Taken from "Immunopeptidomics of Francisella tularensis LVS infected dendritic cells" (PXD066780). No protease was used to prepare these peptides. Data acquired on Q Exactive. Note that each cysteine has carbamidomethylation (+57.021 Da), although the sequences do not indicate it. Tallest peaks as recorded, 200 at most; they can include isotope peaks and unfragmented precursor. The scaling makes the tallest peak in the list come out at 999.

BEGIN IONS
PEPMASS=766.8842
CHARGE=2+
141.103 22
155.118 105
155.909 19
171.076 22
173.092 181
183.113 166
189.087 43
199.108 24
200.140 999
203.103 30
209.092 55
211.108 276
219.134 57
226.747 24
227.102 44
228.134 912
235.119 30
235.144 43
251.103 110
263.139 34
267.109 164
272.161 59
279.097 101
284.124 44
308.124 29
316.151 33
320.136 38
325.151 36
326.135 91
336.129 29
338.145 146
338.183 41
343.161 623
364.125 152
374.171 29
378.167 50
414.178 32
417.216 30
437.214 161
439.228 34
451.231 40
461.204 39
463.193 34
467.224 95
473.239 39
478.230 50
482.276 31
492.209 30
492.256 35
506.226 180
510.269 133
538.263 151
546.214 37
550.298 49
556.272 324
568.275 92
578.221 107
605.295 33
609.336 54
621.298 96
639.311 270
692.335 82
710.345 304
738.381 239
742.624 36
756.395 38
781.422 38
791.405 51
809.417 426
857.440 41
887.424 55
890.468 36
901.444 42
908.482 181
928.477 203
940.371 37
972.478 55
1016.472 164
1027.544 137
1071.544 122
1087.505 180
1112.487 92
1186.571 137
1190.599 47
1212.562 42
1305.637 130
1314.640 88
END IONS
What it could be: {"NLDYVATSIHEAVT": "secure"}
Precursor error: +1.3 ppm
Cleavages seen: 8 of 13
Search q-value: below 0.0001
Protein's organism: Mus musculus
Stretches of unproven order: N1-L2, S8-I9, H10-A12, V13-T14
Ions assigned: 171.076 int TS-H2O, 173.092 int AT, 189.087 int TS, 200.140 a2, 211.108 b2-NH3, 219.134 y2, 228.134 b2, 235.144 int YV-CO, 251.103 int DY-CO, 263.139 int YV, 267.109 int HE, 272.161 y3-H2O, 279.097 int DY, 320.136 int HEA-H2O, 325.151 b3-H2O, 326.135 b3-NH3, 338.145 int HEA, 338.183 int SIH, 343.161 b3, 378.167 int DYV, 437.214 int HEAV, 439.228 int TSIH, 451.231 int IHEA, 467.224 int SIHE, 478.230 a4, 506.226 b4, 538.263 y5-H2O, 556.272 y5, 605.295 b5, 738.381 y7-H2O, 756.395 y7, 857.440 y8, 928.477 y9, 1027.544 y10, 1190.599 y11, 1305.637 y12, 1314.640 b12